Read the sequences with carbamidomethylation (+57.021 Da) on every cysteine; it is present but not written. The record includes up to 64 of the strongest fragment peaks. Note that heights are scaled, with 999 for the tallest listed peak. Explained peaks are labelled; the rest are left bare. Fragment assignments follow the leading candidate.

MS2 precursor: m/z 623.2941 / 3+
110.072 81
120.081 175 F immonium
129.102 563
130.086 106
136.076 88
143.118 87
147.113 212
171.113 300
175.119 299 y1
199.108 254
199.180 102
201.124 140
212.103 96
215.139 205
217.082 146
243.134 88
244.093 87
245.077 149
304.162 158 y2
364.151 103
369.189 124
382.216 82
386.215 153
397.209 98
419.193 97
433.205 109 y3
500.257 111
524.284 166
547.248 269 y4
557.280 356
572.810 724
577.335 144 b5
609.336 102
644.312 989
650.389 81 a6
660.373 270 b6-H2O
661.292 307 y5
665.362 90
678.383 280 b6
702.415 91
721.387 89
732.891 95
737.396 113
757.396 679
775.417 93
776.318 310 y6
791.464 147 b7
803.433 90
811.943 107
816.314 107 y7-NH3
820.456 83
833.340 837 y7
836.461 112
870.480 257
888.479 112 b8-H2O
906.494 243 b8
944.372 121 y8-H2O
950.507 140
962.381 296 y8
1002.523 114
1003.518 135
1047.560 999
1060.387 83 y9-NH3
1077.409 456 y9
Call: KITSFTIDEGN(deam)NNEER
Match probability: 90%
Other possibilities: KITSFTIDEGNN(deam)NEER, probability 5%
These differ only in where the modification sits.
Mods: deamidation on N11 | Theoretical neutral mass: 1866.8596 Da | Share of listed intensity explained: 35% | Observed mass: 1866.860 Da | Order taken from the database: K1-F5

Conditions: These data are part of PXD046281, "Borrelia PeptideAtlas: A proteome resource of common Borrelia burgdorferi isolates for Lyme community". In terms of species, the sample is from Borreliella burgdorferi. Recorded for this sample: run type: fraction series; strain: B31-5A4; extract: total proteome, high pH reversed-phase fractionation; fraction: fraction 7.